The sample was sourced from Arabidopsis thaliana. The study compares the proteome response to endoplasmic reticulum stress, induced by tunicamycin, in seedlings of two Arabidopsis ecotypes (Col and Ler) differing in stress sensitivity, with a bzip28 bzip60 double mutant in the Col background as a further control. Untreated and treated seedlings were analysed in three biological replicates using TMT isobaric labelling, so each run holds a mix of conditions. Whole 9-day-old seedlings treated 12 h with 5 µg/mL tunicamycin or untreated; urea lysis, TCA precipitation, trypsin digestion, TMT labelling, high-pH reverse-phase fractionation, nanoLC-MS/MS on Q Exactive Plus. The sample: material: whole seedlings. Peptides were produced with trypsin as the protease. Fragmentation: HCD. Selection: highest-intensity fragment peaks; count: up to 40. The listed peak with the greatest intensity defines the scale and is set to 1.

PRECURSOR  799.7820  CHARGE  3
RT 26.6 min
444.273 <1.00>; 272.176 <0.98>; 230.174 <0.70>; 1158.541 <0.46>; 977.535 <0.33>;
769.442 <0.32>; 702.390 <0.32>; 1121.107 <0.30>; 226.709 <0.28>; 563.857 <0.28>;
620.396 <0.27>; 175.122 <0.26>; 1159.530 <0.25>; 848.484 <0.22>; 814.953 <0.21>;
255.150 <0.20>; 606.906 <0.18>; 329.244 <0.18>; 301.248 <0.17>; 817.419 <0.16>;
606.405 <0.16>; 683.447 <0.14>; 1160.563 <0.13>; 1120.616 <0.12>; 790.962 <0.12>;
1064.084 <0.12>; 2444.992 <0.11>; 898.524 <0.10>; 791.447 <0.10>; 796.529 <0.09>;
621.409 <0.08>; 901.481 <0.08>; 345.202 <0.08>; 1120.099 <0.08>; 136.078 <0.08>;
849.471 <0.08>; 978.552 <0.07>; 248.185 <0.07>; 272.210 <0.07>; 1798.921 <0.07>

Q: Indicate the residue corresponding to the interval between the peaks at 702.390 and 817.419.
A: Gap 115.029: aspartate (D), residue mass 115.027.

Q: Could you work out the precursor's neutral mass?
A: By the relation M = (m/z − 1.00728) × 3, M is 2396.324 Da.

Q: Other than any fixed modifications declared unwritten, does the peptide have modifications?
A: Yes, report a TMT 6/10/11-plex tag on the N-terminus and a TMT 6/10/11-plex tag on K6.

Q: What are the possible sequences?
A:
- (tmt)-VDPIDK(tmt)IPEDDVTTEPR, probability 0.99

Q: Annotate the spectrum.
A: 175.122 = y1 | 230.174 = whole tag | 255.150 = y2-NH3 | 272.176 = y2 | 301.248 = a1 | 329.244 = b1 | 444.273 = b2 | 563.857 = b6++ | 620.396 = b7++ | 683.447 = PIDK(tmt) internal | 702.390 = y6 | 769.442 = b5 | 790.962 = b10++ | 796.529 = PIDK(tmt)I internal | 814.953 = y12++ | 817.419 = y7 | 848.484 = b11++ | 977.535 = y15++ | 1158.541 = y10 | 1159.530 = y10 iso1